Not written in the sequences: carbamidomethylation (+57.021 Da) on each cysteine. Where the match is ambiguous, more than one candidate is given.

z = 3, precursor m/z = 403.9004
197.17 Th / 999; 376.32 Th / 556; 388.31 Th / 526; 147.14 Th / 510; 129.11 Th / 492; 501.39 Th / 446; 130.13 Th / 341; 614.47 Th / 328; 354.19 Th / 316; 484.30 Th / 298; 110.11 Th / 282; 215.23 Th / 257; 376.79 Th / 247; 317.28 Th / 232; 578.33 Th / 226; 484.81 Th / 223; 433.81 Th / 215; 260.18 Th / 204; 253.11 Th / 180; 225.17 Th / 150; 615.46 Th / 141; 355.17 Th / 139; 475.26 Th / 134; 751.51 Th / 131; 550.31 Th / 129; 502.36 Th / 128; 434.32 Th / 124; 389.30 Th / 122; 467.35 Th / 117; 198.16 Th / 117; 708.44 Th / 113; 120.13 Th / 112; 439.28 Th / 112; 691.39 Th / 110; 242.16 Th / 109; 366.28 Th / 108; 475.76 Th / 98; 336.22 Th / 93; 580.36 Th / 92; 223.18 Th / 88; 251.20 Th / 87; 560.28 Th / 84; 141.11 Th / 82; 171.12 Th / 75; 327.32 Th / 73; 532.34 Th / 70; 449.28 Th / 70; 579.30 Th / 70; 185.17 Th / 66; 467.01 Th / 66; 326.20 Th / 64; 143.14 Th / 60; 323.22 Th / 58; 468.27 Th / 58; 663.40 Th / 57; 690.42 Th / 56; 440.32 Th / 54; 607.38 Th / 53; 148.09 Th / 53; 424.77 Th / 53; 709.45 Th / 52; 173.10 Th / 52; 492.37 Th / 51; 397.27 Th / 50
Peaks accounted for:
- y1, 147.14
- y2, 260.18
- y3, 317.28
- y4, 388.31
- y5, 501.39
- y5++, 251.20
- y6, 614.47
- y7, 751.51
- y7++, 376.32
- y8++, 433.81
- y9++, 484.30
- y1-H2O, 129.11
- y8-H2O++, 424.77
- b2-H2O, 225.17
- b3-H2O, 326.20
- b5-H2O, 578.33
- b6-H2O, 691.39
- a2, 215.23
- H immonium, 110.11
- y4 13C, 389.30
- y5 13C, 502.36
- b5-H2O 13C, 579.30
- y6 13C, 615.46
Assignment: ELTDHILAGLK - very high, 99%
Modifications: none | Chemical formula: C54H92N14O17 | Calculated monoisotopic mass: 1208.6765 Da | Precursor mass error: +2.4 ppm | Matched intensity: 52% | Bond coverage: 9 of 10 | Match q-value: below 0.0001 | Protein match: Short-chain dehydrogenase/reductase SDR (Nmar_1321, A9A2H8) | Protein positions: 205-215 | Neutral mass: 1208.679 Da

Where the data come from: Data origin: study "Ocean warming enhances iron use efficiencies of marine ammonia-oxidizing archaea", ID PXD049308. Origin (species): Nitrosopumilus maritimus SCM1. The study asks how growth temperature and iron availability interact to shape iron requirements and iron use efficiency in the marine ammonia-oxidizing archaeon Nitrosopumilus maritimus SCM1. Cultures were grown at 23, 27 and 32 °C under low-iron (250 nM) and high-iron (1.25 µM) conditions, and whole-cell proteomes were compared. The sample: strain: SCM1; material: whole cells; medium: trace metal clean medium with 1 mM ammonia. Proteolysis was carried out with trypsin. Recorded on Orbitrap Fusion. The fragment scans are low resolution (about ±0.5 m/z).